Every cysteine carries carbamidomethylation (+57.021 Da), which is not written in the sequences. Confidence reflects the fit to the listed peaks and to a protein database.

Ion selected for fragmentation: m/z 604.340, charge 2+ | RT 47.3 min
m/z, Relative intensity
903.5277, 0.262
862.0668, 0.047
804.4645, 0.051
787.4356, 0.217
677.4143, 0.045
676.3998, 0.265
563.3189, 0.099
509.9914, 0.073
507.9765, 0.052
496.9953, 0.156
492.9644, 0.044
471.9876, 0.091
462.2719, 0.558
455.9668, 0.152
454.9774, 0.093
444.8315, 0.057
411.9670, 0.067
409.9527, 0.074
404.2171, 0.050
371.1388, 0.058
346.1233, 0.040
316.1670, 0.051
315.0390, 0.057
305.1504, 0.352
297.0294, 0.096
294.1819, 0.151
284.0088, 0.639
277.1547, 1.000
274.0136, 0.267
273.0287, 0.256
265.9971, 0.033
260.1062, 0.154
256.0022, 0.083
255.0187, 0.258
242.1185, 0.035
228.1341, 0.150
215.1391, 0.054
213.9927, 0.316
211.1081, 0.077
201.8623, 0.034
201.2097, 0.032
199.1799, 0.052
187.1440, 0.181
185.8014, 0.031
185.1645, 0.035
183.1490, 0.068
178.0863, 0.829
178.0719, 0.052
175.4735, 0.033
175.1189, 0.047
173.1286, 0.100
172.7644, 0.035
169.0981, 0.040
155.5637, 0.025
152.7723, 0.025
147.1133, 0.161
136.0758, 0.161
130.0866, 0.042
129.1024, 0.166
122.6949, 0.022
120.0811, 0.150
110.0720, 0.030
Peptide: [Acetyl]-YVVQITPAFK [0.99]
Modifications: acetylation on the N-terminus | Chemical formula: C59H90N12O15 | Calculated mass: 1206.6649 Da | Measured neutral mass: 1206.665 Da
Identified fragments: 277.15 [a2]; 178.09 [a1]; 462.27 [y4]; 305.15 [b2]; 676.40 [y6]; 903.53 [y8]; 787.44 [y7-NH3]; 187.14 [IT-CO internal]; 129.10 [y1-H2O]; 136.08 [immonium Y]; 147.11 [y1]; 294.18 [y2]; 228.13 [VQ internal]; 120.08 [immonium F]; 563.32 [y5]; 215.14 [IT internal]; 316.17 [PAF internal]; 804.46 [y7]; 404.22 [b3]; 130.09 [y1-NH3]; 169.10 [PA internal]

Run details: The sample is from Homo sapiens. The digesting enzyme was trypsin. Acquired with HCD fragmentation.